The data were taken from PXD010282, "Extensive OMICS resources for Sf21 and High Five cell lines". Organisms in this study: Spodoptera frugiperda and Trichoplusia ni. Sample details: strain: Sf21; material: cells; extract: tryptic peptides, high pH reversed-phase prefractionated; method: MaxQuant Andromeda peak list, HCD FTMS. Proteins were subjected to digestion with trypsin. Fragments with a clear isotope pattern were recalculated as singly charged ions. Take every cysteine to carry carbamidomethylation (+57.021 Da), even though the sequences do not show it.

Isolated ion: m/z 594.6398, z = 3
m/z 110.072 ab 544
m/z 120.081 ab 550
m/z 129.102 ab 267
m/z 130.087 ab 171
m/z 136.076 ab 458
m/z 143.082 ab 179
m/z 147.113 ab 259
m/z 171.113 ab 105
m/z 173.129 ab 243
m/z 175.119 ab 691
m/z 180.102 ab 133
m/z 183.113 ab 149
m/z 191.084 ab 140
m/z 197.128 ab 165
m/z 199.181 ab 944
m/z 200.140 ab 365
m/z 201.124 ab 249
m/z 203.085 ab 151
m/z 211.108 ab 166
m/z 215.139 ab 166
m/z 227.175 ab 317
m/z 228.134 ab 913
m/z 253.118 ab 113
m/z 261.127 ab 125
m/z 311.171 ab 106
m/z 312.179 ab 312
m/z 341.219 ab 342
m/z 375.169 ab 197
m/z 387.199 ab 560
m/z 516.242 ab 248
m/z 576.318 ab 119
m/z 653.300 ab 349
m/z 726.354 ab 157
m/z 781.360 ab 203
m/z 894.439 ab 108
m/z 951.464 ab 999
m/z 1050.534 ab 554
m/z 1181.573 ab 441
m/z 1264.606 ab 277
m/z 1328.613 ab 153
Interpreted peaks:
175.119: y1
387.199: y3
516.242: y4
653.300: y5
781.360: y6
894.439: y7
951.464: y8
1050.534: y9
1181.573: y10
1328.613: y11
227.175: b2
341.219: b3
1264.606: y11-CH4SO
199.181: a2
171.113: int GL
200.140: int LN-CO
228.134: int LN
261.127: int LM[Oxidation]
375.169: int NLM[Oxidation]
110.072: imm. H
Proposed sequence: LLNLM[Oxidation]MVGLQHEPDR, 50%; LINLM[Oxidation]MVGLQHEPDR, 50%
The I/L forms fit the peaks equally well.